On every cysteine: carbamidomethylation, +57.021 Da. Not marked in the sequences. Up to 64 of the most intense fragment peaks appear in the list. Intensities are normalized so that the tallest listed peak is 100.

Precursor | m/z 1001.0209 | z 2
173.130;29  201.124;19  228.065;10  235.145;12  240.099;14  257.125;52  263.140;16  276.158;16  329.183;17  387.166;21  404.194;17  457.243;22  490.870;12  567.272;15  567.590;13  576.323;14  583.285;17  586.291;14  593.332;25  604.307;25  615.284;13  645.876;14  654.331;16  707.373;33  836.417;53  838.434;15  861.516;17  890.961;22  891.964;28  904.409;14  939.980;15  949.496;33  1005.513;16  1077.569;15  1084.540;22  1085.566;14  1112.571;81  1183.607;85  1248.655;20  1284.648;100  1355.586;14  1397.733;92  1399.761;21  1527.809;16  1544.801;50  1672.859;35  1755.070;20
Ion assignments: 1284.648 y11, 1397.733 y12, 1183.607 y10, 1112.571 y9, 836.417 y7, 257.125 QQ internal, 1544.801 y13, 1672.859 y14, 707.373 y6, 173.130 a2, 891.964 y15-H2O^2, 604.307 b5, 593.332 y5, 457.243 b4, 201.124 b2, 329.183 b3, 404.194 QQF internal, 276.158 y2, 586.291 b5-H2O
Proposed peptide: TVQQFLTAIYENGFIEK
Est. probability: 0.95
Modified residues: none | Molecular formula: C93H141N21O28 | Calculated monoisotopic mass: 2000.0255 Da | Precursor error: +0.9 ppm | Share of listed intensity explained: 63% | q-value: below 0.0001 | Protein's organism: Ferrimicrobium acidiphilum | Measured neutral mass: 2000.027 Da

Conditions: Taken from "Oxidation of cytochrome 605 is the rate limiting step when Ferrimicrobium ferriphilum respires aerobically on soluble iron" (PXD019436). The sample originates from Ferrimicrobium acidiphilum DSM 19497. Cells lysed in 1% SDS with sonication, reduced with TCEP, alkylated with iodoacetamide, chloroform-methanol precipitated, trypsin digested, SepPak cleaned, basic reverse phase fractionated into 12 fractions; nano C18 LC on Orbitrap Fusion, DDA HCD. Sample details: strain: DSM 19497; material: cells. Protease used: trypsin. The instrument in this experiment was Orbitrap Fusion; ions were fragmented by HCD.